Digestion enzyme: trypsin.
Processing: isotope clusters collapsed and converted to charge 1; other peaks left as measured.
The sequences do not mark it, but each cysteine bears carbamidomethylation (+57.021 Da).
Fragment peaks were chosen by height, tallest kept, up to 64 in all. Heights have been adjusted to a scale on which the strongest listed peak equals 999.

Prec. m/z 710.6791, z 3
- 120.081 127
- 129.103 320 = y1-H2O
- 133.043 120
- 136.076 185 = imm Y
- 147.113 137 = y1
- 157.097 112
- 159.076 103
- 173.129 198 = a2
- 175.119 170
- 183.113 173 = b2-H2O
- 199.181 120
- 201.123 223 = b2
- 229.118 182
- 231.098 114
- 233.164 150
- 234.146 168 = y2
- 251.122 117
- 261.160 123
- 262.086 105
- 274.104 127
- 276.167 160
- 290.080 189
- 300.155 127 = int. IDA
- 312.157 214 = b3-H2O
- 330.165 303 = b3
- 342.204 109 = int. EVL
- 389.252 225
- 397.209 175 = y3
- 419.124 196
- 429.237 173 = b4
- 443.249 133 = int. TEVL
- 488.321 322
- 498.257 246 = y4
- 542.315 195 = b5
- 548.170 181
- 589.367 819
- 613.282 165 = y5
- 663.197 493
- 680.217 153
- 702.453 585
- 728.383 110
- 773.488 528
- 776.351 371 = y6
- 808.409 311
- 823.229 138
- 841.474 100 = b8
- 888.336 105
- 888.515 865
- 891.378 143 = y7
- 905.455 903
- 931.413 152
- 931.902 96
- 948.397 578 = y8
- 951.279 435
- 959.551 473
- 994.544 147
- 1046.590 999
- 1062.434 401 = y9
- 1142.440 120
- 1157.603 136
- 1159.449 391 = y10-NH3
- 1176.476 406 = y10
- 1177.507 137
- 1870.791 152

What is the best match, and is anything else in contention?
VTEVLIDAINNGDYDTYSK
Confidence in the match: 0.99
Lower-ranked matches: nothing close

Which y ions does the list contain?
y1, y2, y3, y4, y5, y6, y7, y8, y9 and y10.